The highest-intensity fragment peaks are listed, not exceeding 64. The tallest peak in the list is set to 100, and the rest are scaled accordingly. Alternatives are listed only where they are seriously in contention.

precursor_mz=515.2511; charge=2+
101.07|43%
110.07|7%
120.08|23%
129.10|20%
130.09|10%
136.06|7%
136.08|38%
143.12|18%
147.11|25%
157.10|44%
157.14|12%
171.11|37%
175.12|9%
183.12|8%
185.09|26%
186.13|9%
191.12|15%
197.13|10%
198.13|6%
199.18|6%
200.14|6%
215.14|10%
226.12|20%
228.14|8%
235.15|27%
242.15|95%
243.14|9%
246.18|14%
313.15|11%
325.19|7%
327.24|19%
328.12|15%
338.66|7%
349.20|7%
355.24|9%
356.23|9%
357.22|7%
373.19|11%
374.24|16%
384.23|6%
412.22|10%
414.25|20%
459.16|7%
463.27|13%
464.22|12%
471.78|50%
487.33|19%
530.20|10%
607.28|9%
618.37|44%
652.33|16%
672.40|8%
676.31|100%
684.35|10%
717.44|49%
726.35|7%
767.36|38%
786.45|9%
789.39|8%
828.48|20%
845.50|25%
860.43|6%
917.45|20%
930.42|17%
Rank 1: VYDQYWR, fairly high, 90%
Chemical formula: C49H64N12O13 | Calculated monoisotopic mass: 1028.4716 Da | Mass error: +15.6 ppm | Intensity explained: 12% | Backbone bonds with an ion: 4 of 6 | Neutral mass: 1028.488 Da | Residues the ladder does not order: Q4-W6
Marked peaks:
m/z 136.08: imm. Y
m/z 175.12: y1
m/z 235.15: a2
m/z 652.33: y4
m/z 767.36: y5
m/z 930.42: y6

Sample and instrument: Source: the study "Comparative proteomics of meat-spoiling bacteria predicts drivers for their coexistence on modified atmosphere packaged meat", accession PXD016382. Experimental condition: material: bacterial cells; medium: meat simulation medium; time: exponential growth phase. Protease for the digest: trypsin. Acquisition: HCD on Q Exactive HF-X.